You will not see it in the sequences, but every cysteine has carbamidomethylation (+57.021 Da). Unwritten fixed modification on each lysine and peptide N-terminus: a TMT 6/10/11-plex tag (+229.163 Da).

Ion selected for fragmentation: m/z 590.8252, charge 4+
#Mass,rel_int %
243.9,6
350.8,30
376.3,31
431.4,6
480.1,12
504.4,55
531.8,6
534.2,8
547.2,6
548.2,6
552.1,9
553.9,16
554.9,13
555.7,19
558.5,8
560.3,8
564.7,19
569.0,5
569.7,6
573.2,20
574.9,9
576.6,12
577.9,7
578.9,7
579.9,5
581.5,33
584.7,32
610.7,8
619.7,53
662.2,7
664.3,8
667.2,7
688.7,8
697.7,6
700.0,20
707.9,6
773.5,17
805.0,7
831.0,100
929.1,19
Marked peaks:
- 376.3: y1
- 504.4: y2
- 350.8: y4(2+)
- 480.1: b6(2+)
- 664.3: b10(2+)
- 773.5: b12(2+)
- 831.0: b13(2+)
- 929.1: b15(2+)
- 564.7: y8-H2O(2+)
- 700.0: b11(2+) or y4
Sequence: HGFPYQPSALAFDPVQK
Reliability: very likely
Mods: only the fixed ones | Calculated mass: 2359.2730 Da | Error: -0.6 ppm | Matched intensity: 47% | Cleavages seen: 6 of 16 | Protein: Syntaxin-binding protein 5 (Stxbp5, Q8K400) | Location: 55-71 | Organism: Mus musculus | Order not fixed by the main ion series: H1-Q6, P7-L10, A11-F12, P14-V15

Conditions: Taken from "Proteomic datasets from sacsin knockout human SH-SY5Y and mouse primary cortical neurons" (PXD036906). Sample: Mus musculus. Proteins were subjected to digestion with trypsin. Fragmentation type: CID. Expect fragment mass errors of up to 0.5 m/z.